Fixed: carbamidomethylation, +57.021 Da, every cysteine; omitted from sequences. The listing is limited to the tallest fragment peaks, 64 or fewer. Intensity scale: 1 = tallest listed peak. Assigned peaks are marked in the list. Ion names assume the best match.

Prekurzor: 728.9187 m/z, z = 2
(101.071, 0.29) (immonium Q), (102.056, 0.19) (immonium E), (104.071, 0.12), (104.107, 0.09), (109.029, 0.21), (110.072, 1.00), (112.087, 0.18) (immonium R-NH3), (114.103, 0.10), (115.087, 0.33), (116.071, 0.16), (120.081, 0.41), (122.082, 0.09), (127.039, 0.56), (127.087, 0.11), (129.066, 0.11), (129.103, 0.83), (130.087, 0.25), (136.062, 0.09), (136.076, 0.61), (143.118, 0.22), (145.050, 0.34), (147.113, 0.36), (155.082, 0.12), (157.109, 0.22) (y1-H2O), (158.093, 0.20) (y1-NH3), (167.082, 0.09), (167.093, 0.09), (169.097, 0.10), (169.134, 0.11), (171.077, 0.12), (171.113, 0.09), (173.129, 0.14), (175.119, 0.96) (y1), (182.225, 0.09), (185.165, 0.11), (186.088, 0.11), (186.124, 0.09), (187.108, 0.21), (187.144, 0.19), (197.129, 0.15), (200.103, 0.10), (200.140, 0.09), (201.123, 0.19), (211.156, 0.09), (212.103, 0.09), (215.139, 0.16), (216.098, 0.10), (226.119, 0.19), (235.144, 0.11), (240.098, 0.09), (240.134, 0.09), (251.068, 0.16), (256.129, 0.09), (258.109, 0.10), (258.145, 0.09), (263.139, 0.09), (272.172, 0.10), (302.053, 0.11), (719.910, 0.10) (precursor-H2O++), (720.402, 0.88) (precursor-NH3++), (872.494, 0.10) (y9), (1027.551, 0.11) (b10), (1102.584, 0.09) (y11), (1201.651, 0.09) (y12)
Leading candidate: RVVTESVAGQVVGR, 90%
Modified residues: none
Theoretical neutral mass: 1455.8158 Da
Intensity explained: 26%
Backbone bonds with an ion: 5 of 13
Organism: Triticum aestivum
Measured neutral mass: 1455.823 Da

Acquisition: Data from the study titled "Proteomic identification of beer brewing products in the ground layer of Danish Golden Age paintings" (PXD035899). Experimental condition: material: painting ground layer (canvas). Protein cleavage by trypsin. Spectra were recorded on Q Exactive HF using HCD fragmentation.